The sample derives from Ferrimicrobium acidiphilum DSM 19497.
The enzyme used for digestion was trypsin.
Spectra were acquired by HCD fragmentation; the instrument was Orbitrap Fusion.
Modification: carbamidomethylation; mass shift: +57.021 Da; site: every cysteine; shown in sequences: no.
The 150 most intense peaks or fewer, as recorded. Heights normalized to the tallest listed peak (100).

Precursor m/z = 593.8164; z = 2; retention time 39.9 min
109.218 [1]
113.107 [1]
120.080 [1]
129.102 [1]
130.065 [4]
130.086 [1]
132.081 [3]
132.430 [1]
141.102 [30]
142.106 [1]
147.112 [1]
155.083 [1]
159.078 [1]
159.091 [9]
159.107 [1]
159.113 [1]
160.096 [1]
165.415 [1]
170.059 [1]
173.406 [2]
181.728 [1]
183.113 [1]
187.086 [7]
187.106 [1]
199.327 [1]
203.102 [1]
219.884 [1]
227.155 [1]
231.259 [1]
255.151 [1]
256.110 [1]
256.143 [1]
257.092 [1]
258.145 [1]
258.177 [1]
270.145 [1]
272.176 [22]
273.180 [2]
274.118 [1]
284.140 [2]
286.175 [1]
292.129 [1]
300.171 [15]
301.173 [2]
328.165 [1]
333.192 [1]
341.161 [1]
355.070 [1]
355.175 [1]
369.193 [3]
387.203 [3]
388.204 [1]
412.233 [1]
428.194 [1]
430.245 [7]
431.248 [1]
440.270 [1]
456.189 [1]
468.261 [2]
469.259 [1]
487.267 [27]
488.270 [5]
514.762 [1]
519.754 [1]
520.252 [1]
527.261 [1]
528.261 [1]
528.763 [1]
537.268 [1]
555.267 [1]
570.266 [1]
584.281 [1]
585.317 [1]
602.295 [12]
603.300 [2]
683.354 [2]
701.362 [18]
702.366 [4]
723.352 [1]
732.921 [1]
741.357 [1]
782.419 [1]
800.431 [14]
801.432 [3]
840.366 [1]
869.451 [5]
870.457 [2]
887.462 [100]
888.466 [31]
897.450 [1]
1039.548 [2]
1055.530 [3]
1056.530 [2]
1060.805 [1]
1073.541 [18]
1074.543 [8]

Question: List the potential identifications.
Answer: {"IWSVVDGPWK": 0.99}

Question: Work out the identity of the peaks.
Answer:
129.102 → y1-H2O
130.086 → y1-NH3
147.112 → y1
155.083 → internal-GP
159.091 → imm. W
159.113 → internal-SV-CO
160.096 → imm. W 13C
187.106 → internal-SV
256.110 → internal-WS-H2O
256.143 → internal-PW-CO
272.176 → a2
273.180 → a2 13C
274.118 → internal-WS
284.140 → internal-PW
286.175 → internal-SVV
300.171 → b2
301.173 → b2 13C
333.192 → y2
341.161 → internal-GPW
369.193 → b3-H2O
387.203 → b3
388.204 → b3 13C
412.233 → y3-H2O
430.245 → y3
431.248 → y3 13C
456.189 → internal-DGPW
468.261 → b4-H2O
469.259 → y4-H2O
487.267 → y4
488.270 → y4 13C
528.763 → y9-NH3^2
584.281 → y5-H2O
602.295 → y5
603.300 → y5 13C
683.354 → y6-H2O
701.362 → y6
702.366 → y6 13C
782.419 → y7-H2O
800.431 → y7
801.432 → y7 13C
869.451 → y8-H2O
870.457 → y8-H2O 13C
887.462 → y8
888.466 → y8 13C
1055.530 → y9-H2O
1056.530 → y9-H2O 13C
1073.541 → y9
1074.543 → y9 13C